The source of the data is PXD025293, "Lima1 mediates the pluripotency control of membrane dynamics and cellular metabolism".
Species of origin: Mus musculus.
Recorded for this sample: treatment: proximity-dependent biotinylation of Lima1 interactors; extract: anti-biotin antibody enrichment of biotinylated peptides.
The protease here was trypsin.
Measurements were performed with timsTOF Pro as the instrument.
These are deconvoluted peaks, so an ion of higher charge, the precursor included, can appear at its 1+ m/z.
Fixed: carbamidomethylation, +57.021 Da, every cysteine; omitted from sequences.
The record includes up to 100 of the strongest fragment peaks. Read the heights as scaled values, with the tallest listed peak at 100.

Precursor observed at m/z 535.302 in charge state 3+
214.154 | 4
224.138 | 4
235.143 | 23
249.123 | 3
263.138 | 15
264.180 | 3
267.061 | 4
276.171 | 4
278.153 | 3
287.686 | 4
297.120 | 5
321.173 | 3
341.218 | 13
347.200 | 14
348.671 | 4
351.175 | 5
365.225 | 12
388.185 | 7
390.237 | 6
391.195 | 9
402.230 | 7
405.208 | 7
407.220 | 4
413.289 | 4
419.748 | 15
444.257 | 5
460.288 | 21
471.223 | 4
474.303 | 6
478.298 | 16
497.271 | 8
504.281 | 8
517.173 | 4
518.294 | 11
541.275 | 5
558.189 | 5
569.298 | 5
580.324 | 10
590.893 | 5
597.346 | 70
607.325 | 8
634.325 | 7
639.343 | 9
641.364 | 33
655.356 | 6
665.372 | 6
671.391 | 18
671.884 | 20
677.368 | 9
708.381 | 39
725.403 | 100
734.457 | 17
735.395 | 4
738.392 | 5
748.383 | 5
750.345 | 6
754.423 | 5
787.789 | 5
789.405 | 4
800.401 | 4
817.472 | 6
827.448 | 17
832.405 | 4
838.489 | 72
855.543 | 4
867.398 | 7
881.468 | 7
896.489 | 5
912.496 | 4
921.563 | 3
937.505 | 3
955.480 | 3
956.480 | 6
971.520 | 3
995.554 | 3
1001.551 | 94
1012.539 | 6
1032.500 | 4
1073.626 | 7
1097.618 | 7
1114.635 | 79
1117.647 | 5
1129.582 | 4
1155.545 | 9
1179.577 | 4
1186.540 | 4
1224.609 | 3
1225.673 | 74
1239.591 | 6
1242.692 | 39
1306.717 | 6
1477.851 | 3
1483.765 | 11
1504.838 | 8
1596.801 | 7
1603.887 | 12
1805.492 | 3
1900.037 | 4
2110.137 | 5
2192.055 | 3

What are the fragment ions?
347.200 y3
460.288 y4
597.346 y5
725.403 y6
838.489 y7
419.748 y7(2+)
1001.551 y8
1114.635 y9
1242.692 y10
671.391 y11(2+)
1504.838 y12
263.138 b2
580.324 y5-NH3
708.381 y6-NH3
1097.618 y9-NH3
1225.673 y10-NH3
235.143 a2
1603.887 prec
341.218 int(VQL)
390.237 int(LYL)
391.195 int(YVQ)
504.281 int(YVQL)
518.294 int(QLYL)

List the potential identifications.
VYVQLYLQHLTAR - 0.99

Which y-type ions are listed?
y3, y4, y5, y6, y7, y8, y9, y10, y11 and y12.

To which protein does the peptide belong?
Lamina-associated polypeptide 2, isoforms alpha/zeta (Tmpo, Q61033), residues 36 to 48.

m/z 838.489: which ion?
m/z 838.489 represents y7, namely the last 7 residues (LQHLTAR), charge 1+.